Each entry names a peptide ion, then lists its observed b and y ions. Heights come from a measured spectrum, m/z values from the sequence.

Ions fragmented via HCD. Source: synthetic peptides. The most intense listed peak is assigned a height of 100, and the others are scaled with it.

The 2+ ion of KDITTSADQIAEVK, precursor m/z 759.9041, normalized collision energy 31
147.113 Th, 100 (y1+) | 244.129 Th, 21 (b2+) | 246.181 Th, 56 (y2+) | 357.213 Th, 58 (b3+) | 446.261 Th, 25 (y4+) | 581.801 Th, 25 (y11++) |
687.404 Th, 19 (y6+) | 960.500 Th, 59 (y9+) | 1061.547 Th, 26 (y10+) | 1162.595 Th, 87 (y11+) | 1273.627 Th, 19 (b12+) | 1275.679 Th, 20 (y12+)

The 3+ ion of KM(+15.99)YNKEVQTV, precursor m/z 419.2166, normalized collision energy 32
118.086 Th, 100 (y1+) | 219.134 Th, 64 (y2+) | 276.138 Th, 20 (b2+) | 405.694 Th, 30 (b6++) | 409.224 Th, 13 (y7++) | 439.201 Th, 30 (b3+) |
455.229 Th, 46 (b7++) | 553.244 Th, 33 (b4+) | 681.339 Th, 18 (b5+) | 810.381 Th, 17 (b6+)

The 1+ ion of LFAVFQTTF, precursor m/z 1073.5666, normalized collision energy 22
332.197 Th, 20 (b3+) | 368.182 Th, 8 (y3+) | 431.265 Th, 44 (b4+) | 496.240 Th, 46 (y4+) | 578.334 Th, 36 (b5+) | 643.309 Th, 76 (y5+) |
706.392 Th, 94 (b6+) | 742.377 Th, 17 (y6+) | 807.440 Th, 100 (b7+) | 813.414 Th, 21 (y7+) | 908.488 Th, 73 (b8+)